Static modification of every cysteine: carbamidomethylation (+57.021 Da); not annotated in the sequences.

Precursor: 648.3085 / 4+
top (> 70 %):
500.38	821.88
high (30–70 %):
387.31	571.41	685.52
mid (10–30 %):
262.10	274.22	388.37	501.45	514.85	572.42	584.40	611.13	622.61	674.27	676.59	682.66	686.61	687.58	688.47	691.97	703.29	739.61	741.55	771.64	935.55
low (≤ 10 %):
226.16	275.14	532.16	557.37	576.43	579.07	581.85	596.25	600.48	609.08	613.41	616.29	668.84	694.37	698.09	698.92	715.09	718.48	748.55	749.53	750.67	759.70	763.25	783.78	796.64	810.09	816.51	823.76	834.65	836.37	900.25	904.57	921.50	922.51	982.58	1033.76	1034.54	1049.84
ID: KNCELFEKHGEYGFQNALIVR plus a calcium ion in place of two protons (+37.947 Da), site not determined
Certainty: 0.90
Also possible: none
Observed mass: 2589.205 Da
What each peak is: 274.22 y(2) +VR, 387.31 y(3) +I, 500.38 y(4) +L, 571.41 y(5) +A, 685.52 y(6) +N, 771.64 y(13)++, 514.85 y(13)+++, 900.25 y(15)++ +EK, 532.16 b(4), 921.50 b(7) +LFE, 622.61 b(10)++ +KHG, 581.85 y(10)-H2O++, 226.16 b(2)-NH3, 613.41 b(10)-H2O++, 674.27 y(11)++ or b(16)+++, 388.37 y(3) iso1, 501.45 y(4) iso1, 572.42 y(5) iso1, 686.61 y(6) iso1, 922.51 b(7) iso1

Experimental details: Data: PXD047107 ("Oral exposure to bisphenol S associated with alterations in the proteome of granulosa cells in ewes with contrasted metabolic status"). Organism(s): Ovis aries. Experimental condition: strain: Ile-de-France; material: granulosa cells from preovulatory follicles; fraction: gel band 1. Digestion: trypsin. For these measurements the instrument was LTQ Orbitrap Velos. Expect fragment mass errors of up to 0.5 m/z.